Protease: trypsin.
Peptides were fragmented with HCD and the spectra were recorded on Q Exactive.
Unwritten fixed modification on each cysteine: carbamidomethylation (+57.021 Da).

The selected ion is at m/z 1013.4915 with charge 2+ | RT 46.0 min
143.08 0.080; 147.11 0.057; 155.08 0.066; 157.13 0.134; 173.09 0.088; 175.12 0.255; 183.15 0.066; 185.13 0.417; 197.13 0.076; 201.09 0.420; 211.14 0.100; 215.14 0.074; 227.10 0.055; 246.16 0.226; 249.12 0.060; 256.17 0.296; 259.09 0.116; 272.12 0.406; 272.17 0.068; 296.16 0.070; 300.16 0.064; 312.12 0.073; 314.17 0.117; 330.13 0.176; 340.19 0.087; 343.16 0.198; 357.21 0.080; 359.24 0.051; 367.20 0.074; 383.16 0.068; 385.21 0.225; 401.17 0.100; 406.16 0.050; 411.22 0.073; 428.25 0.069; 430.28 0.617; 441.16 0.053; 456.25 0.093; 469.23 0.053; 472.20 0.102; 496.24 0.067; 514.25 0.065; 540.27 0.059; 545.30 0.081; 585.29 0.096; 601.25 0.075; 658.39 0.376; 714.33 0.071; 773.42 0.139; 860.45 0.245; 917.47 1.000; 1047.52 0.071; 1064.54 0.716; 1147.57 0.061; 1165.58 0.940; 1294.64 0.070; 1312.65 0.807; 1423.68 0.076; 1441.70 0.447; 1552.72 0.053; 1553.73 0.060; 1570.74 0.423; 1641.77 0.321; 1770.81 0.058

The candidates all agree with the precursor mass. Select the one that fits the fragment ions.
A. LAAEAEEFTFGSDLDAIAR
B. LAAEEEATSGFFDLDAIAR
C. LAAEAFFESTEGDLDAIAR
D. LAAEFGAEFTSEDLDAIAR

Answer: A

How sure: 99%
Assigned peaks: internal-AA (143.08), a2 (157.13), internal-AE-CO (173.09), y1 (175.12), b2 (185.13), internal-AE (201.09), y2 (246.16), internal-FT (249.12), b3 (256.17), internal-EE (259.09), internal-AAE (272.12), internal-LDA (300.16), internal-EAE-H2O (312.12), internal-EAE (330.13), internal-AAEA (343.16), a4 (357.21), y3 (359.24), b4-H2O (367.20), b4 (385.21), internal-AEAE (401.17), internal-EEF (406.16), a5 (428.25), y4 (430.28), b5 (456.25), y5 (545.30), b6 (585.29), y6 (658.39), b7 (714.33), y7 (773.42), y8 (860.45), y9 (917.47), y10-NH3 (1047.52), y10 (1064.54), y11-H2O (1147.57), y11 (1165.58), y12-H2O (1294.64), y12 (1312.65), y13-H2O (1423.68), y13 (1441.70), y14-H2O (1552.72), y14-H2O iso1 (1553.73), y14 (1570.74), y15 (1641.77), y16 (1770.81)